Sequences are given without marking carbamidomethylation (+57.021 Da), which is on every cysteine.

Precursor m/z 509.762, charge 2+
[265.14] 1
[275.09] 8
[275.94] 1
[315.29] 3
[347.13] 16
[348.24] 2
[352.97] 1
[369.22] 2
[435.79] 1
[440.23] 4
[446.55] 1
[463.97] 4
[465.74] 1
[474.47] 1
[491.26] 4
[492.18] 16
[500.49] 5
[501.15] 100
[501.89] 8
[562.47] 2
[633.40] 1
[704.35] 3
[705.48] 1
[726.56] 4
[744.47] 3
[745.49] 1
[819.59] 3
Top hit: QADAAATDKK - almost certain, 99%
Mods: none; Chemical formula: C41H71N13O17; Matched intensity: 69%; Backbone bonds with an ion: 5 of 9; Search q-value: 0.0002; Protein: YceI-like family protein (MXAN_5877, Q1D009); Position in protein: 195-204; Precursor neutral mass: 1017.509 Da; Order not fixed by the main ion series: Q1-A2, T7-D8
Explained peaks:
[265.14] 1 = unassigned
[275.09] 8 = y2
[275.94] 1 = unassigned
[315.29] 3 = b3
[347.13] 16 = unassigned
[348.24] 2 = unassigned
[352.97] 1 = unassigned
[369.22] 2 = unassigned
[435.79] 1 = unassigned
[440.23] 4 = b5-17
[446.55] 1 = unassigned
[463.97] 4 = unassigned
[465.74] 1 = unassigned
[474.47] 1 = unassigned
[491.26] 4 = y4
[492.18] 16 = unassigned
[500.49] 5 = unassigned
[501.15] 100 = p-18^2+
[501.89] 8 = unassigned
[562.47] 2 = y5
[633.40] 1 = unassigned
[704.35] 3 = y7
[705.48] 1 = y7 13C
[726.56] 4 = b8-18
[744.47] 3 = b8
[745.49] 1 = b8 13C
[819.59] 3 = y8

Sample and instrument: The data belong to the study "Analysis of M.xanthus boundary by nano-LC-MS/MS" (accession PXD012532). Species: Myxococcus xanthus DK 1622. Proteins were cut into peptides with trypsin. Note that the data were acquired on LTQ Orbitrap Velos with CID fragmentation. Low-resolution MS/MS; allow 0.5 m/z on fragment masses.